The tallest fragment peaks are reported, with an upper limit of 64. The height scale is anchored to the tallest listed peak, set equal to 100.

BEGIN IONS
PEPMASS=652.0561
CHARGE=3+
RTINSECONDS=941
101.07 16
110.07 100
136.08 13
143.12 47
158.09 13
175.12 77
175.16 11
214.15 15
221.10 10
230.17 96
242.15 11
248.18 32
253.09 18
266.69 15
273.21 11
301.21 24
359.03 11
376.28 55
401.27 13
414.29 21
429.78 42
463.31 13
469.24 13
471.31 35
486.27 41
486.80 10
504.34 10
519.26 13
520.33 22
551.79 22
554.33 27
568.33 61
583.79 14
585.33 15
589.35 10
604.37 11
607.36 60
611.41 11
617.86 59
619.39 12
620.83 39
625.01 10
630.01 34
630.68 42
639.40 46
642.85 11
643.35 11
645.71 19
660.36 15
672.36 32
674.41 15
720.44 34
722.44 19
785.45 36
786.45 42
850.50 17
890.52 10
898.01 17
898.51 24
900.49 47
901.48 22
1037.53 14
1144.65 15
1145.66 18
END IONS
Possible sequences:
  (tmt)-K(tmt)VD(cam)GGYVISGSK(tmt) - 0.60
Peak identities: 136.08 -> immonium Y; 230.17 -> whole tag; 376.28 -> y1; 429.78 -> b3++; 463.31 -> y2; 486.80 -> b5++; 520.33 -> y3; 568.33 -> b6++; 589.35 -> y4-H2O; 607.36 -> y4; 617.86 -> b7++; 674.41 -> b8++; 720.44 -> y5

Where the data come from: The material is from Qipengyuania flava. The study asks how the cold-seep bacterium Erythrobacter flavus 21-3, which lacks the Sox complex, oxidises thiosulfate and makes zero-valent sulfur. TMT proteomics compared cells grown in 2216E medium with or without 40 mM thiosulfate, harvested at 18 h and 36 h, in three biological replicates. Candidate genes were then tested with knockout mutants. Sample details: strain: 21-3; genome: CP032228; material: cells; genotype: wild type; medium: 2216E marine broth in artificial seawater. Digested with trypsin. Spectra from Q Exactive Plus, fragmentation method HCD.